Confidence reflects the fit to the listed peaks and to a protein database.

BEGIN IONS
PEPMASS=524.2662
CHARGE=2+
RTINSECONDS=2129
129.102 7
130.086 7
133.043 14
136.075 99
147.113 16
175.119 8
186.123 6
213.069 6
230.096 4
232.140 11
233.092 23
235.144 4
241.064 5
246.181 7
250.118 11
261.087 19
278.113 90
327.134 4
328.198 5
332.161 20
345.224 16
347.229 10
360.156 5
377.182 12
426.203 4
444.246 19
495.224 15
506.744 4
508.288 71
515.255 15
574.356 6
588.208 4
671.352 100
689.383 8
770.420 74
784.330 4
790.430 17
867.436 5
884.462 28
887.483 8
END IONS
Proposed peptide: YNVYYLGR
How sure: very high
Lower-ranked matches: none in contention
Precursor error: -0.7 ppm | Cleavages seen: 7 of 7 | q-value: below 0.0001 | Stretches of unproven order: none
Annotated peaks: [(175.119, "y1"), (232.140, "y2"), (345.224, "y3"), (508.288, "y4"), (671.352, "y5"), (770.420, "y6"), (884.462, "y7"), (278.113, "b2"), (377.182, "b3"), (328.198, "y3-NH3"), (867.436, "y7-NH3"), (261.087, "b2-NH3"), (360.156, "b3-NH3"), (250.118, "a2"), (327.134, "YY internal"), (426.203, "VYY internal"), (136.075, "Y immonium")]

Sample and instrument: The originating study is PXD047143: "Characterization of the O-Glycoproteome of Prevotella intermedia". Source organism: Prevotella intermedia ATCC 25611 = DSM 20706. The sample: strain: ATCC 25611. Enzyme used for proteolysis: trypsin. Spectra were acquired on Orbitrap Fusion Lumos.